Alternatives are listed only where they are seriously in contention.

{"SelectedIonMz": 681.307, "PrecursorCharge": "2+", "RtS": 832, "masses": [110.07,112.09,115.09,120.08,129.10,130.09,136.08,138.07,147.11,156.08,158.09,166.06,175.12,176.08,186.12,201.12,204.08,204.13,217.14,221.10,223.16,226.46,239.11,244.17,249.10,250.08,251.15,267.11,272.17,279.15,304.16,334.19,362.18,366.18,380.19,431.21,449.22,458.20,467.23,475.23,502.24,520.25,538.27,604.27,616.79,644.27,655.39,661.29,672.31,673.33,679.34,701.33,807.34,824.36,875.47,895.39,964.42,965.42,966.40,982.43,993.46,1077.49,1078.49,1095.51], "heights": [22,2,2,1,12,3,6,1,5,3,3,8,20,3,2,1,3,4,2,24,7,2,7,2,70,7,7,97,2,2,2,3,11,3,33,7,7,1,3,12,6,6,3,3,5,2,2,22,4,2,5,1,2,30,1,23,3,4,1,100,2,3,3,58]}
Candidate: EHISAYGEGNER, 0.99
Molecular formula: C56H84N18O22
Monoisotopic mass: 1360.6008 Da
Bonds covered: 10 of 11
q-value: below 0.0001
Observed mass: 1360.599 Da
Labelled peaks: {"y1+": 175.12, "y2+": 304.16, "y4+": 475.23, "y5+": 604.27, "y6+": 661.29, "y7+": 824.36, "y8+": 895.39, "y9+": 982.43, "y10+": 1095.51, "y11++": 616.79, "b2+": 267.11, "b3+": 380.19, "b4+": 467.23, "b5+": 538.27, "b6+": 701.33, "y1-NH3+": 158.09, "y4-NH3+": 458.20, "y7-NH3+": 807.34, "y9-H2O+": 964.42, "y10-H2O+": 1077.49, "y10-NH3+": 1078.49, "b2-H2O+": 249.10, "b3-H2O+": 362.18, "b4-H2O+": 449.22, "b5-H2O+": 520.25, "a2+": 239.11, "p-H2O++": 672.31, "int. IS": 201.12, "int. HI-CO": 223.16, "int. HI": 251.15, "immonium H": 110.07, "immonium R-NH3": 112.09, "immonium Y": 136.08, "y9-H2O+ isotope": 965.42}

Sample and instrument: Enzymatic digestion was performed using trypsin. Fragmentation = HCD.